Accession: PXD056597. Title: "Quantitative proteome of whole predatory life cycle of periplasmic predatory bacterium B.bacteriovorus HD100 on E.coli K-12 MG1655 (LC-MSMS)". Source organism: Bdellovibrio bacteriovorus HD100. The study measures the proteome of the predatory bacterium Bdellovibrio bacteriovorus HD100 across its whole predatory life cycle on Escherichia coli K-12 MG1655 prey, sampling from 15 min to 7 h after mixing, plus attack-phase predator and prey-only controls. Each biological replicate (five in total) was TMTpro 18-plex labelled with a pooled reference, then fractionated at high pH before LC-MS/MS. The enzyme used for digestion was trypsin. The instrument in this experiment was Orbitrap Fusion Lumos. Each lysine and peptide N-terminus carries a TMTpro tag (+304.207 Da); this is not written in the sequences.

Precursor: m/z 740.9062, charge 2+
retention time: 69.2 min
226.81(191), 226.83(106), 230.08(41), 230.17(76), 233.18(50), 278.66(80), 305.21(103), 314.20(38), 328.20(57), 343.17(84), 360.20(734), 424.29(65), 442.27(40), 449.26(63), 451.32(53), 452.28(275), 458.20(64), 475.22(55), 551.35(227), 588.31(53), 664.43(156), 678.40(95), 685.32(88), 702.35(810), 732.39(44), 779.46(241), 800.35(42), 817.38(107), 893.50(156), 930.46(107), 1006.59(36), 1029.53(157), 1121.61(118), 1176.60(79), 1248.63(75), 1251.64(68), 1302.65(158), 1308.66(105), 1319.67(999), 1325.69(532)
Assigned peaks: int. DN = 230.08; cleaved tag = 305.21; y3-NH3 = 343.17; y3 = 360.20; a1 = 424.29; b1 = 452.28; y4-NH3 = 458.20; y4 = 475.22; b2 = 551.35; y5 = 588.31; b3 = 664.43; y6-NH3 = 685.32; y6 = 702.35; parent-NH3++ = 732.39; b4 = 779.46; y7-NH3 = 800.35; y7 = 817.38; b5 = 893.50; y8 = 930.46; b6 = 1006.59; y9 = 1029.53; b7 = 1121.61
First choice: FVIDNIDNAR (prob. 99%)
Modifications: only the fixed ones
Formula: C59[13C]7H106N16[15N]2O20
Calculated mass: 1479.8006 Da
Precursor mass error: -1.9 ppm
Matched intensity: 57%
Backbone bonds with an ion: 7 of 9
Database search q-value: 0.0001
Species: Bdellovibrio bacteriovorus
Precursor neutral mass: 1479.798 Da
Order not shown by the fragments: N8-R10